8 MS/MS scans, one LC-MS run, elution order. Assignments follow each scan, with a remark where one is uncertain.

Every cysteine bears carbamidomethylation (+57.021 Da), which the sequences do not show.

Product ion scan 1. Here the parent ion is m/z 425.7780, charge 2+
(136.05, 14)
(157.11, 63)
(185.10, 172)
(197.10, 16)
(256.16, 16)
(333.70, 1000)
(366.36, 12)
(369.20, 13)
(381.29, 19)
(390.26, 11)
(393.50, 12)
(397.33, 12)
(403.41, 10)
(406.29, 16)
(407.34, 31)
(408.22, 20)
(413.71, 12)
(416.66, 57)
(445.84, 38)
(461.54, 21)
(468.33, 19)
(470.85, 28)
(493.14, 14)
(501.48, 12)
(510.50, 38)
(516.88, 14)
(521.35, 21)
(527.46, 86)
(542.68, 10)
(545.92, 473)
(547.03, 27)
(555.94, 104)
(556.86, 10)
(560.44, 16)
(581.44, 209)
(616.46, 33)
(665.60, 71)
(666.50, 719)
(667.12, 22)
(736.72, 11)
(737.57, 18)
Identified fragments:
mz,ion
157.11,a2
185.10,b2
333.70,y6++
666.50,y6
Match: IAPTLSLK(+8) (30%)

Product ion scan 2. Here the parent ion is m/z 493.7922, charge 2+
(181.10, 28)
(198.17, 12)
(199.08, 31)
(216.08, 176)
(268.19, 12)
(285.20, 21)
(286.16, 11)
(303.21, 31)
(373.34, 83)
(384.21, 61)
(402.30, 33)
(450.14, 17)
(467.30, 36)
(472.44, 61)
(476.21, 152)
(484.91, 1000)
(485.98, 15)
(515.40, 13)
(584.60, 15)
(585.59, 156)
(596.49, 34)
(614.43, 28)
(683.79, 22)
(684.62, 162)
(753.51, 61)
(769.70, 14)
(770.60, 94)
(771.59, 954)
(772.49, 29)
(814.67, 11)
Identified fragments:
mz,ion
198.17,b2-H2O
199.08,b2-NH3
216.08,b2
285.20,b3-H2O
303.21,b3
373.34,y3
384.21,b4-H2O
402.30,b4
472.44,y4
484.91,precursor-H2O++
515.40,b5
585.59,y5
596.49,b6-H2O
614.43,b6
684.62,y6
753.51,y7-H2O
771.59,y7
772.49,y7 iso1
Match: SQSVLVFAK(+8) (99%)
Elemental formula: C39[13C]6H75N9[15N]2O13

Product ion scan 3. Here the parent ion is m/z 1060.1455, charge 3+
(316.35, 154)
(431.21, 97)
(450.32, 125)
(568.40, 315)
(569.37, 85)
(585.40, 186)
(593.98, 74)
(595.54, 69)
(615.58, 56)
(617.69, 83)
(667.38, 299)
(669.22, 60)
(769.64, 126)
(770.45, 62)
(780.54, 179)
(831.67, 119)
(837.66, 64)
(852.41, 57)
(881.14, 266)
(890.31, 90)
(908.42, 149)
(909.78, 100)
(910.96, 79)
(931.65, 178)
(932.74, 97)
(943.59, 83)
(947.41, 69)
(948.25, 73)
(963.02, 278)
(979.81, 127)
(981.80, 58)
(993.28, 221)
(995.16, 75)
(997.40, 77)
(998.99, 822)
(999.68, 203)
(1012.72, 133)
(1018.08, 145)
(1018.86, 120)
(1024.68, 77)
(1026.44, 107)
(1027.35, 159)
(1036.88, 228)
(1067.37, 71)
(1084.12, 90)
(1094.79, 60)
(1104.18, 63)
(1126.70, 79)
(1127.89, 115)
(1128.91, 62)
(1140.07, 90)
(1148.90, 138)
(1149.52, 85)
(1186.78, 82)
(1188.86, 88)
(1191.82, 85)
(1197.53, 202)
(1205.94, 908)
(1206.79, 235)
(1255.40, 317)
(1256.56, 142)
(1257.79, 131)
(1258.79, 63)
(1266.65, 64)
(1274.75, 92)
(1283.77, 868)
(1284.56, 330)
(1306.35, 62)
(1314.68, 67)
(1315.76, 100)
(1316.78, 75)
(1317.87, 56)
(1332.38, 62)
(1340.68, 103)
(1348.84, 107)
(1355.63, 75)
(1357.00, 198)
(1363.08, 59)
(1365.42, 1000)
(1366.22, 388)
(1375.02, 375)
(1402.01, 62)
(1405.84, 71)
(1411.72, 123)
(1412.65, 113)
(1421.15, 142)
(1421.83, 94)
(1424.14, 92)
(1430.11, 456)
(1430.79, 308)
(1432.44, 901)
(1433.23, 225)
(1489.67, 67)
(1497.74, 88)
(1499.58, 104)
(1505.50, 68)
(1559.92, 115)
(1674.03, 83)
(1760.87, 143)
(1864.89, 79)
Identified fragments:
mz,ion
316.35,y2
431.21,y3
450.32,b4
568.40,y4
569.37,y4 iso1
593.98,y9++
595.54,b5-H2O
667.38,y5
769.64,b7
770.45,b7 iso1
780.54,y6
837.66,y13++
881.14,y14++
998.99,y24+++ or b25+++
1012.72,b9
1026.44,y16++
1036.88,y25+++
1084.12,y17++
1148.90,y18++
1186.78,y9
1205.94,y19++
1255.40,y20++
1274.75,y21-H2O++
1283.77,y21++
1306.35,b22++
1315.76,y10
1316.78,y10 iso1
1365.42,y22++
1375.02,b23++
1430.79,y11
1432.44,b24++
1497.74,y24++ or b25++
1559.92,y12
1760.87,y14
Match: ALK(+8)EYGVNEDQYSNEDEMFQLVHDMR(+10) (99%)
Elemental formula: C123[13C]12H202N30[15N]6O48S2

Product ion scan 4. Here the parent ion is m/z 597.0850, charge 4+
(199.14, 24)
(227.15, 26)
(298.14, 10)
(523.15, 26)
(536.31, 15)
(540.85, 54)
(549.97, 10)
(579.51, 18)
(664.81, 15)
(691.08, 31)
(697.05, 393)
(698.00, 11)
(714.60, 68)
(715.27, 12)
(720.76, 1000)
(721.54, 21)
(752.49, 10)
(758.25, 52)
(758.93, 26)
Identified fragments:
mz,ion
199.14,a2
227.15,b2
697.05,y18+++
720.76,y19+++ or b7
758.25,y20+++
Match: LLAPILVHTAEEVWSHTPHVK(+8) (90%)
Elemental formula: C105[13C]6H173N27[15N]2O29

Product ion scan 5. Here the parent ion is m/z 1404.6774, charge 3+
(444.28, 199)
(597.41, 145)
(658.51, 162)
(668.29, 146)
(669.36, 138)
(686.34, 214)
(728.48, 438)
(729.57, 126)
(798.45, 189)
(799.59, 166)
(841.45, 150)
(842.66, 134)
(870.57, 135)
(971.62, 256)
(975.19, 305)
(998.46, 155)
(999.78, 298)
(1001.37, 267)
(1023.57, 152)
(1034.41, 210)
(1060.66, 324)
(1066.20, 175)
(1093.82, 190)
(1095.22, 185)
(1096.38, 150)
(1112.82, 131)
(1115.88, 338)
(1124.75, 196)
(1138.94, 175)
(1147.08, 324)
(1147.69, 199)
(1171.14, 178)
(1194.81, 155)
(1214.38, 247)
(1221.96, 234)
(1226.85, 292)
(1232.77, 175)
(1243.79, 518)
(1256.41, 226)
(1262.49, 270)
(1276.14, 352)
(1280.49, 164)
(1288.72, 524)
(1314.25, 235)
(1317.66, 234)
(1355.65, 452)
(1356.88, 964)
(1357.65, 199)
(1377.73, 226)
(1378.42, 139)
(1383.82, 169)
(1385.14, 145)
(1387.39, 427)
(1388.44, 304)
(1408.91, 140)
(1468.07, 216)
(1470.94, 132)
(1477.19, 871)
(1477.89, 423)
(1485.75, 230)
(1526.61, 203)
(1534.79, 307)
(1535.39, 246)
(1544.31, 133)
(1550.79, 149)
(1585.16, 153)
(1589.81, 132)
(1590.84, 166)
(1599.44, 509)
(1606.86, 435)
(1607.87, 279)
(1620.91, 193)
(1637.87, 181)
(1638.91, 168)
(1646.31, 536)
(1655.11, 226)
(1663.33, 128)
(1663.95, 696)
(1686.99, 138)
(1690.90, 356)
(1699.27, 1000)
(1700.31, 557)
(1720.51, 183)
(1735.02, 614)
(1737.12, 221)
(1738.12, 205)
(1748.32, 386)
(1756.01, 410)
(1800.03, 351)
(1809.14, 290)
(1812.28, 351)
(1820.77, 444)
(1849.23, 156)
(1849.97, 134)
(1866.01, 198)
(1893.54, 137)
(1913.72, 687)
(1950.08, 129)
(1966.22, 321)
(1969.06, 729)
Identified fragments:
mz,ion
597.41,y5
686.34,b6-NH3
728.48,y6
729.57,y6 iso1
798.45,b7-H2O
841.45,y7
998.46,b9-H2O
999.78,y9
1023.57,y27+++
1034.41,b27+++
1112.82,y10
1147.08,b20++
1226.85,y11
1355.65,y12
1470.94,y13
1477.19,y26++
1550.79,b27++
1589.81,y14-NH3 or y28-H2O++
1606.86,y14
1607.87,y14 iso1
1637.87,b14
1638.91,b14 iso1
1663.33,y29++
1699.27,y30++
Match: QMQGEEIAEEDLQK(+8)AQEQAQAIEK(+8)DENISALMNAEQK(+8) (90%)
Elemental formula: C154[13C]18H283N43[15N]6O68S2

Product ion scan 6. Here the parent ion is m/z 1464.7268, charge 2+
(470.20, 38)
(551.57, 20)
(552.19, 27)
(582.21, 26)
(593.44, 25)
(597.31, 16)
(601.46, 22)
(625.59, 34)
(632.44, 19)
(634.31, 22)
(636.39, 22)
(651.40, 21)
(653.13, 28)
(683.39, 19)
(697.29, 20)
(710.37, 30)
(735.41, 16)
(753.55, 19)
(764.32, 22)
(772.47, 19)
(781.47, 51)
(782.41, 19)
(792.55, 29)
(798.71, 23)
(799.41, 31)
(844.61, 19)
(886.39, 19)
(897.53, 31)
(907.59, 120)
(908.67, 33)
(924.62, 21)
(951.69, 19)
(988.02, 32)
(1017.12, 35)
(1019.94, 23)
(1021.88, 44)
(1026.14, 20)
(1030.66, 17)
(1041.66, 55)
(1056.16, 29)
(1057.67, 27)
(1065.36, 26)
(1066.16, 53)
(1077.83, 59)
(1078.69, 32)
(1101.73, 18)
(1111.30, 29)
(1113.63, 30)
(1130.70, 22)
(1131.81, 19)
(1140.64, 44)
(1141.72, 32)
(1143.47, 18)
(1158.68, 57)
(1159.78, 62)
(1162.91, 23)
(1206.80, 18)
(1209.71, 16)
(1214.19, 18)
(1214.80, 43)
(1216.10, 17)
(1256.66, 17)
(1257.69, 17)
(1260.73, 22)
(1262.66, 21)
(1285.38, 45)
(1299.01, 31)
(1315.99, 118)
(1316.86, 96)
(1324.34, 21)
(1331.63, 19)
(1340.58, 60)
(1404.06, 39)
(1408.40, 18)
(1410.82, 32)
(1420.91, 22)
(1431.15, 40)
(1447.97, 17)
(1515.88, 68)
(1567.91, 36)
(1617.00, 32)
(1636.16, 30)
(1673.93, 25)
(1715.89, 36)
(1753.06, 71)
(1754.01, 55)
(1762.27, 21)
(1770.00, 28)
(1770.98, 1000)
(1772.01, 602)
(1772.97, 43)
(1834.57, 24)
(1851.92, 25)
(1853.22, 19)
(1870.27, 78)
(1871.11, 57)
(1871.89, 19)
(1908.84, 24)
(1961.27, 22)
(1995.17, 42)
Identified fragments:
mz,ion
551.57,y5-NH3
710.37,b6-H2O
781.47,b7-H2O
792.55,y7-H2O
799.41,b7
907.59,y8
908.67,y8 iso1
1041.66,b9-H2O
1077.83,y10
1078.69,y10 iso1
1130.70,a10
1140.64,b10-H2O
1158.68,b10
1214.80,y11
1315.99,y12
1316.86,y12 iso1
1617.00,y14
1673.93,y15
1753.06,y16-H2O
1770.98,y16
1772.01,y16 iso1
1851.92,b16
1870.27,y17
1871.11,y17 iso1
1908.84,b17
Match: TMQGFYAPYVPGWDTHGLPIEQALTK(+8) (99%)
Elemental formula: C130[13C]6H198N30[15N]2O38S

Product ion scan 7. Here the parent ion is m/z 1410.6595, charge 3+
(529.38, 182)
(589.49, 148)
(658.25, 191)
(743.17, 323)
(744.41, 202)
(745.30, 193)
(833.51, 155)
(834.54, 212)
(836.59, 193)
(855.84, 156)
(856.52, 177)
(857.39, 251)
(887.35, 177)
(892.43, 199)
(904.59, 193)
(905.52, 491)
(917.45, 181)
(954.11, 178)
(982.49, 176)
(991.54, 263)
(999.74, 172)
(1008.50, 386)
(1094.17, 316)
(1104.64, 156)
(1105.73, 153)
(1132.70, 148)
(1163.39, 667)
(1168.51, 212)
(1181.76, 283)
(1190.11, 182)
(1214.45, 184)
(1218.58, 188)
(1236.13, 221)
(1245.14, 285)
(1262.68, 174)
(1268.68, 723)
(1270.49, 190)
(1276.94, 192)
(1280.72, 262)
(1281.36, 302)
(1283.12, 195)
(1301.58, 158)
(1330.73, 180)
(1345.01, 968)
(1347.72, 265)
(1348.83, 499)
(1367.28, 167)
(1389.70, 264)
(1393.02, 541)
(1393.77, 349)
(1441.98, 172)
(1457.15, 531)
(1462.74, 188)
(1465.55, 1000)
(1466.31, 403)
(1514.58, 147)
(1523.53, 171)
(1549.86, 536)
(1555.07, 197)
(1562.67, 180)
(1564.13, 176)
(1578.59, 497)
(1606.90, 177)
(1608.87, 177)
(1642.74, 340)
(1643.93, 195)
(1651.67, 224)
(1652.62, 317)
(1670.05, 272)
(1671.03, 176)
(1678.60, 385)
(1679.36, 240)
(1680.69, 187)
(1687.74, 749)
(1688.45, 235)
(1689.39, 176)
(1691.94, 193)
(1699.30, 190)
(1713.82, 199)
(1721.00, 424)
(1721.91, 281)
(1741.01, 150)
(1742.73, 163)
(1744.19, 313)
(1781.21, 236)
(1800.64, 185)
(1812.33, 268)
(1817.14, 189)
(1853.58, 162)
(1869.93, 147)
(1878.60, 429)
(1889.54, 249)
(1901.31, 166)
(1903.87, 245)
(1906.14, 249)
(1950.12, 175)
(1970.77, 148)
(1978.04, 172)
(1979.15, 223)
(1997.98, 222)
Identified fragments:
mz,ion
589.49,y5
833.51,y7
836.59,b14++
887.35,y8-NH3
904.59,y8
991.54,y9
1104.64,y10
1218.58,y11
1347.72,y12
1462.74,y13
1564.13,b27++
1651.67,y29++
1699.30,b30++
1742.73,b15
1878.60,b33++
1901.31,y34++
1903.87,y17
Match: (+26)-QM(ox)QGEEIAEEDLQKAQEQAQAIEKDENISALMNAEQK (35%)

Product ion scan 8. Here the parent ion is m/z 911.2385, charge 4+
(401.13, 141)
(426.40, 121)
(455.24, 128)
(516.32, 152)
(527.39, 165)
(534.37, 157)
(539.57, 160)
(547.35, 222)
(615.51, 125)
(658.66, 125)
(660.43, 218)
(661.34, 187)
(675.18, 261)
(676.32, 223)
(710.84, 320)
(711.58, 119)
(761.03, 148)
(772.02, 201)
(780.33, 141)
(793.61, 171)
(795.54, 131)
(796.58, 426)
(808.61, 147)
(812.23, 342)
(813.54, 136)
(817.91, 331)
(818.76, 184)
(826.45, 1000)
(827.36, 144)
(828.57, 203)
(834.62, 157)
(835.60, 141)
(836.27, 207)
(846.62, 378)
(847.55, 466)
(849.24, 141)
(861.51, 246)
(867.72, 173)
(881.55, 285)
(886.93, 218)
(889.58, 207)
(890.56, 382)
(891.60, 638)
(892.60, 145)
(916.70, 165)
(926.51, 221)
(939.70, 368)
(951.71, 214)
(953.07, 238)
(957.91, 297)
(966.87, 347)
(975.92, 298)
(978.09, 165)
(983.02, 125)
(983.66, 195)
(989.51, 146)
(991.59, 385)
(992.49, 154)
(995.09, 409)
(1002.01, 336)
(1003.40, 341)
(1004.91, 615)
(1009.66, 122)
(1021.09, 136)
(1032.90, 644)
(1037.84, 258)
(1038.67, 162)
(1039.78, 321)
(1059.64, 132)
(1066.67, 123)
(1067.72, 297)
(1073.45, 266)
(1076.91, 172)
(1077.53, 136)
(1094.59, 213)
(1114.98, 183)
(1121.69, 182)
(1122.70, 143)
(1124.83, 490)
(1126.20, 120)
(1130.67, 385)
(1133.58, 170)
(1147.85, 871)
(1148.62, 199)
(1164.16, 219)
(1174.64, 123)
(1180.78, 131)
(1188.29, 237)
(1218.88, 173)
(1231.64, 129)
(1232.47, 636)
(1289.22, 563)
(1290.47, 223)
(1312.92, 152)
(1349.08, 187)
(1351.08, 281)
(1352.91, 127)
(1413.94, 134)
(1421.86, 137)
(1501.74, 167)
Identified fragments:
mz,ion
426.40,y4
527.39,y5
547.35,b5
660.43,b6
675.18,y13++
711.58,y7
817.91,b15++
826.45,y8
827.36,y8 iso1
891.60,y25+++
939.70,y9
975.92,b18++
995.09,y28+++
1004.91,y19++
1067.72,y10
1147.85,b21++
1180.78,y11
1231.64,b23++
Match: DFVNALPTLPDSK(+8)EVESVICAPAIQLDALTTAVK(+8) (90%)
Elemental formula: C149[13C]12H265N35[15N]4O53S

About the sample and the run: Organism: Staphylococcus aureus subsp. aureus str. Newman. Cleavage enzyme: trypsin. The fragmentation method was CID. Fragment masses are of low resolution, good to about 0.5 m/z.